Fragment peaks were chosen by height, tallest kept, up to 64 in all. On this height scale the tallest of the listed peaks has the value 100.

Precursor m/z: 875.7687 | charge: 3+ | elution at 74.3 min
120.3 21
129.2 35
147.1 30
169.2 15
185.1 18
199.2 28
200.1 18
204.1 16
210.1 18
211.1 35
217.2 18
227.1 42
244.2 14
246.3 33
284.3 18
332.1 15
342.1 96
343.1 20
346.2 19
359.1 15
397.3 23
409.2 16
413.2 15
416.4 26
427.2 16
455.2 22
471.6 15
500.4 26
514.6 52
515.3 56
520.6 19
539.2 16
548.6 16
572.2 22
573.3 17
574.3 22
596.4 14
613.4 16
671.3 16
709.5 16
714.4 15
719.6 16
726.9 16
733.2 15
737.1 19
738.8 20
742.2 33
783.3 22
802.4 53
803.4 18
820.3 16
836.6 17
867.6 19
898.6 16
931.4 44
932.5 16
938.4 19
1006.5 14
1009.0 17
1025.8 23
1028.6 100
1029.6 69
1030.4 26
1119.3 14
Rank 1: FSEPLYTFSAPEDLPEGSEIGIVK
Chance of being right: 0.90
Competing matches: -
Modified residues: none; Formula: C121H181N25O40; Error: -2.1 ppm; Share of listed intensity explained: 36%; Cleavages seen: 8 of 23; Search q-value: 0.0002; Neutral mass: 2624.284 Da; Order taken from the database: F1-L5, Y6-A10, P11-L14, G17-I20, G21-I22
Fragment assignments: 1028.6 is y(10) | 1029.6 is y(10) M+1 | 515.3 is y(10) 2+ | 802.4 is y(8) | 931.4 is y(9) | 129.2 is y(1)-H2O | 742.2 is y(14) 2+ | 246.3 is y(2) | 147.1 is y(1) | 416.4 is y(4) | 574.3 is b(5) | 346.2 is b(3)-H2O | 217.2 is b(2)-H2O | 803.4 is y(8) M+1 | 932.5 is y(9) M+1

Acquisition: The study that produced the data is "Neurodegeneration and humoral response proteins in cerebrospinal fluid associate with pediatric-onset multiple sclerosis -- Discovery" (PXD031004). Biological source: Homo sapiens. Sample conditions: material: cerebrospinal fluid; time: first demyelinating attack. Proteins were digested with trypsin. The measurements were made on Orbitrap Fusion. Fragments were measured at unit resolution, so match them within 0.5 m/z.